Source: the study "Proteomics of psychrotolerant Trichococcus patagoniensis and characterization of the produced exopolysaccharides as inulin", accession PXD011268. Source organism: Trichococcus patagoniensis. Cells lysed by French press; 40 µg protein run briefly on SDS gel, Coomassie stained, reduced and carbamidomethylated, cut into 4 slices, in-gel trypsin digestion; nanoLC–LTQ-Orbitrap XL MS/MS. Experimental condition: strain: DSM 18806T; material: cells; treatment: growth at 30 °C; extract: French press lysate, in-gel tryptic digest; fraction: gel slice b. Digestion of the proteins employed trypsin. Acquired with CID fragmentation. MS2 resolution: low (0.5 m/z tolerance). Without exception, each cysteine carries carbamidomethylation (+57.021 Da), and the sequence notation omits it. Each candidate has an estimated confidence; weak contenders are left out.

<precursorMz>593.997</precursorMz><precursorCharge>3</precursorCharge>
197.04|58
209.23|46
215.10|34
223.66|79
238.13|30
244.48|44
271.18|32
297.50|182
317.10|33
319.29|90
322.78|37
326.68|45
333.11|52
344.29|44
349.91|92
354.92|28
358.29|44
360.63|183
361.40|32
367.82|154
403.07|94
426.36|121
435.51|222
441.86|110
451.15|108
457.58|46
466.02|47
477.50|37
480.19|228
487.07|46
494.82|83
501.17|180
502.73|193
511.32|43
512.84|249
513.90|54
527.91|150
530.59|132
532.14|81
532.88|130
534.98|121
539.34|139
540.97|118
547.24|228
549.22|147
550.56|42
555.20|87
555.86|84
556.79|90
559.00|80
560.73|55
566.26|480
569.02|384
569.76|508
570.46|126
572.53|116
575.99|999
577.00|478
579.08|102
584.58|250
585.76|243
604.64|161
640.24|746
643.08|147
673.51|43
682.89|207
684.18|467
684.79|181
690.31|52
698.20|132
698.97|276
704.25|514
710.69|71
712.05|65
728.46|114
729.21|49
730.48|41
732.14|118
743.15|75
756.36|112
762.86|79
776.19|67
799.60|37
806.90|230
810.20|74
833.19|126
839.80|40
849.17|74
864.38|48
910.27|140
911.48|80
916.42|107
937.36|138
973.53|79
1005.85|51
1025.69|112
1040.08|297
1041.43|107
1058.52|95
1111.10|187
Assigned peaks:
  501.17 y4
  756.36 y7
  435.51 y8^2+
  344.29 b3
  512.84 b9^2+
  569.76 b10^2+
  640.24 b12^2+
  704.25 b13^2+
Putative IDs:
- EVDRNPSLLIAAQPTR	0.55